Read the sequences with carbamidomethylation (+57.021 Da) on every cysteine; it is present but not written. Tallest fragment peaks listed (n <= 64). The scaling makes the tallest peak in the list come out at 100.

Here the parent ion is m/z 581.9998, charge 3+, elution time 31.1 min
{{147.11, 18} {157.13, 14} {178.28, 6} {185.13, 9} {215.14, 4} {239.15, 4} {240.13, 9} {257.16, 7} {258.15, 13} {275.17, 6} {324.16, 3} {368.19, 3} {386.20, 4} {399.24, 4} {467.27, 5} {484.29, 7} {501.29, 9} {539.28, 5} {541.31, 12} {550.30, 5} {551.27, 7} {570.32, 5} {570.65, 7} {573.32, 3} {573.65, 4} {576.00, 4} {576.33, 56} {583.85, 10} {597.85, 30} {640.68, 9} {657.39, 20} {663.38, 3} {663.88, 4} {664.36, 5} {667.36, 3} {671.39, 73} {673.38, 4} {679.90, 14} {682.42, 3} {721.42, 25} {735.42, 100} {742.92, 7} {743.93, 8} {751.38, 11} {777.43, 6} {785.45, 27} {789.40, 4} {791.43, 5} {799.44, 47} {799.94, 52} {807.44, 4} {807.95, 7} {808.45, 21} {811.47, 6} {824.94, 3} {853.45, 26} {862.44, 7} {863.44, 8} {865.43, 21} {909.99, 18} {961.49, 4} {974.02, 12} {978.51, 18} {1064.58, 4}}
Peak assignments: y1 (147.11), y2 (275.17), y4 (550.30), y5 (663.38), y6 (777.43), y7++ (467.27), y11++ (673.38), y12+++ (501.29), b3 (399.24), b6 (682.42), b7 (811.47), b8++ (484.29), b9++ (541.31), b10++ (597.85), b11++ (671.39), b12++ (735.42), b13++ (799.44), y2-H2O (257.16), y2-NH3 (258.15), y3-NH3 (386.20), y12-NH3++ (742.92), y13-NH3++ (807.44), b9-NH3 (1064.58), a2 (215.14), parent-H2O+++ (576.00), parent-NH3+++ (576.33), internal LA-CO (157.13), internal LA (185.13), b13++ isotope (799.94)
Proposed sequence: LERVLAERNLFQQK, 0.99
Molecular formula: C77H130N24O22 | Monoisotopic mass: 1742.9792 Da | Precursor mass error: -0.9 ppm | Intensity explained: 60% | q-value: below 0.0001

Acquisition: Organisms in this study: Homo sapiens and Mus musculus. Sample conditions: genotype: JMJD5 catalytically dead mutant. Protein digestion was performed with trypsin. Tandem mass spectra were obtained on Orbitrap Fusion Lumos by means of HCD fragmentation.